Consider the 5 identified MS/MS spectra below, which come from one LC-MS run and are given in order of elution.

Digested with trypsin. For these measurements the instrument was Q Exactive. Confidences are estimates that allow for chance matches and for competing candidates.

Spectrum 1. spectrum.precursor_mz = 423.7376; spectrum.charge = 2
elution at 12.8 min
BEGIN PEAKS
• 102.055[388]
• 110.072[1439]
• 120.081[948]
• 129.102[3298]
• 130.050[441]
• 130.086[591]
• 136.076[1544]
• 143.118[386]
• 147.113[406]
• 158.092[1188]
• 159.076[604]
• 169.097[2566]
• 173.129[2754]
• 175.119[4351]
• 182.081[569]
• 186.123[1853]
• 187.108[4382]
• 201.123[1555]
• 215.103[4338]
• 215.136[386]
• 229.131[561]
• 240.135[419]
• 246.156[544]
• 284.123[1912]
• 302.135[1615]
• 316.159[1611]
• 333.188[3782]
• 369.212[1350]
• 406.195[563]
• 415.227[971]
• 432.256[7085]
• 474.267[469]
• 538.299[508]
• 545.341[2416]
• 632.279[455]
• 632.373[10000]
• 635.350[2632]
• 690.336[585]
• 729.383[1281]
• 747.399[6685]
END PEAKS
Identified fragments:
m/z 175.119: y1 +R
m/z 246.156: y2 +A
m/z 333.188: y3 +S
m/z 432.256: y4 +V
m/z 545.341: y5 +L
m/z 632.373: y6 +S
m/z 747.399: y7 +D
m/z 215.103: b2 +VD
m/z 302.135: b3 +S
m/z 158.092: y1-NH3
m/z 229.131: y2-NH3
m/z 316.159: y3-NH3
m/z 729.383: y7-H2O
m/z 284.123: b3-H2O
m/z 187.108: a2
m/z 415.227: parent-NH3 2+
m/z 159.076: internal-SA
m/z 173.129: internal-SL-CO
m/z 201.123: internal-SL
Best candidate: VDSLVSAR 0.99

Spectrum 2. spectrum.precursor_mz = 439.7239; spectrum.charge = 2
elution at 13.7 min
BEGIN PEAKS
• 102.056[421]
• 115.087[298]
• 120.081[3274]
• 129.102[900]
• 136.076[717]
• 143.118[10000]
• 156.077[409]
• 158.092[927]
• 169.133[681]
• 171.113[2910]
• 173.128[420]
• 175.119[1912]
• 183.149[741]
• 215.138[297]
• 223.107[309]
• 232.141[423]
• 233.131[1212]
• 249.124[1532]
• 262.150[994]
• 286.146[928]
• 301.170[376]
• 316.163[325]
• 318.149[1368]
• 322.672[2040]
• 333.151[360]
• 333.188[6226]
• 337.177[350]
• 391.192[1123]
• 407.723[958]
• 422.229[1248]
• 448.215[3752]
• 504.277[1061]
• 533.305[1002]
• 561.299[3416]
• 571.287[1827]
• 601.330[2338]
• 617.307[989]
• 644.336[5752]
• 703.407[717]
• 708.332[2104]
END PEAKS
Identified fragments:
m/z 175.119: y1 +R
m/z 232.141: y2 +G
m/z 333.188: y3 +T
m/z 448.215: y4 +D
m/z 561.299: y5 +I
m/z 708.332: y6 +M(ox)
m/z 171.113: b2 +GI
m/z 318.149: b3 +M(ox)
m/z 158.092: y1-NH3
m/z 316.163: y3-NH3
m/z 644.336: y6-CH4SO
m/z 143.118: a2
m/z 407.723: parent-CH4SO 2+
Best candidate: GIM(ox)IDTGR 0.99

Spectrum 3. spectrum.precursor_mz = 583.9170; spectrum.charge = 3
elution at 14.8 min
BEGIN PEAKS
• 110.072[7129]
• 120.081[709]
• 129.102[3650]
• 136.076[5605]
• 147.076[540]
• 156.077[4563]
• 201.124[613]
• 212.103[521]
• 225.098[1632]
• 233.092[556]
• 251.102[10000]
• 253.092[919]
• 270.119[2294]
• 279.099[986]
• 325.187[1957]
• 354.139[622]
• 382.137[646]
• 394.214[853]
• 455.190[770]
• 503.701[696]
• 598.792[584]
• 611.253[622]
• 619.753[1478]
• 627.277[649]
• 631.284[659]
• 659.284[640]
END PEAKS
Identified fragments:
m/z 156.077: y1 +H
m/z 270.119: y2 +N
m/z 627.277: y5 +DIE
m/z 279.099: b2 +DY
m/z 619.753: b10 2+
m/z 253.092: y2-NH3
m/z 382.137: y3-NH3
m/z 503.701: b8-H2O 2+
m/z 251.102: a2
m/z 225.098: internal-HS
m/z 110.072: immonium H
m/z 136.076: immonium Y
Best candidate: DYYKDDHSVDIENH 0.85

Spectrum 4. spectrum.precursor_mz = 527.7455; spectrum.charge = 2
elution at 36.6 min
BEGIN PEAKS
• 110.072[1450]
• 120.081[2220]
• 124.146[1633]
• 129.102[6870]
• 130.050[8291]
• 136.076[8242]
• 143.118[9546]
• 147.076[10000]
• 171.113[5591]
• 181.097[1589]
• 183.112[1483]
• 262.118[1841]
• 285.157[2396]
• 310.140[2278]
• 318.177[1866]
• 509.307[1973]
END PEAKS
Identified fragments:
m/z 147.076: y1 +Q
m/z 310.140: y2 +Y
m/z 171.113: b2 +AV
m/z 285.157: b3 +N
m/z 130.050: y1-NH3
m/z 143.118: a2
m/z 262.118: internal-NF
m/z 120.081: immonium F
m/z 136.076: immonium Y
Best candidate: AVNFDPTYQ 0.99

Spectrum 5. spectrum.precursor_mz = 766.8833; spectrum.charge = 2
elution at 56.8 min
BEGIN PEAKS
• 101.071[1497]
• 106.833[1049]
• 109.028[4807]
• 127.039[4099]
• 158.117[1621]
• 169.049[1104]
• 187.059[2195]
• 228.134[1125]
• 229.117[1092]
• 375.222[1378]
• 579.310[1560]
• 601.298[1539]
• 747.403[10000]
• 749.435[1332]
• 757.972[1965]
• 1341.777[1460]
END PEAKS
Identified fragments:
m/z 375.222: y3 +LDK
m/z 579.310: y5 +GF
m/z 747.403: y7 +PA
m/z 229.117: b2 +LD
m/z 601.298: internal-PAGFLD
m/z 101.071: immonium Q
Best candidate: LDQGGSIDPAGFLDK 0.90